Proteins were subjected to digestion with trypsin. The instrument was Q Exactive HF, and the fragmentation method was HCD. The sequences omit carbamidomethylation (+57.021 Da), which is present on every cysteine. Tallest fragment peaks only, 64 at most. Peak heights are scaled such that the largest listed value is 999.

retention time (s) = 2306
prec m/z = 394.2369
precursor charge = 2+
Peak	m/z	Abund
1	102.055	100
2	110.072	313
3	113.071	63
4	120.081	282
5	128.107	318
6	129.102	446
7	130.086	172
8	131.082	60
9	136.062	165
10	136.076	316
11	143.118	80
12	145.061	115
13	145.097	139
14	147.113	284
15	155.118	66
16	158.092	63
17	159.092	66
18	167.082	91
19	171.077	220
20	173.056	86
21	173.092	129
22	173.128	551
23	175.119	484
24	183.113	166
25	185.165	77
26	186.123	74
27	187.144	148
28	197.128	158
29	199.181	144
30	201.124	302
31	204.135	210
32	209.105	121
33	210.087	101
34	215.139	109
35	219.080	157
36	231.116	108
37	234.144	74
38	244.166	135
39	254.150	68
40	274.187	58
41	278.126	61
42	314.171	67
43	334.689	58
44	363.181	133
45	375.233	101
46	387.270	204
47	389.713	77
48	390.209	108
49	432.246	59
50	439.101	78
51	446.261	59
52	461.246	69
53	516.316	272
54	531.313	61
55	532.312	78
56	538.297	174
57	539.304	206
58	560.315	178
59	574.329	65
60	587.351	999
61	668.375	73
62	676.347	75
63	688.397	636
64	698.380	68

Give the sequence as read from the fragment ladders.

Charge 2+ and m/z 394.2369 put the neutral mass of the precursor at 786.459 Da.

y ladder, read from the C-terminal end, beginning with water plus a proton (19.018):
y1 175.119: +156.101 = R
y2 274.187: +99.068 = V
y3 387.270: +113.083 = L/I
y4 516.316: +129.046 = E
y5 587.351: +71.035 = A
y6 688.397: +101.046 = T
Last y ion to whole peptide (MH+): 99.07 = V

We match the spectrum to VTAELVR, calculated mass 786.460 Da. The ladders do not distinguish L from I.

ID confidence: 99%
Identified fragments: 175.119 is y1; 274.187 is y2; 387.270 is y3; 516.316 is y4; 587.351 is y5; 688.397 is y6; 201.124 is b2; 158.092 is y1-NH3; 183.113 is b2-H2O; 254.150 is b3-H2O; 173.128 is a2; 244.166 is a3; 314.171 is internal AEL; 102.055 is E immonium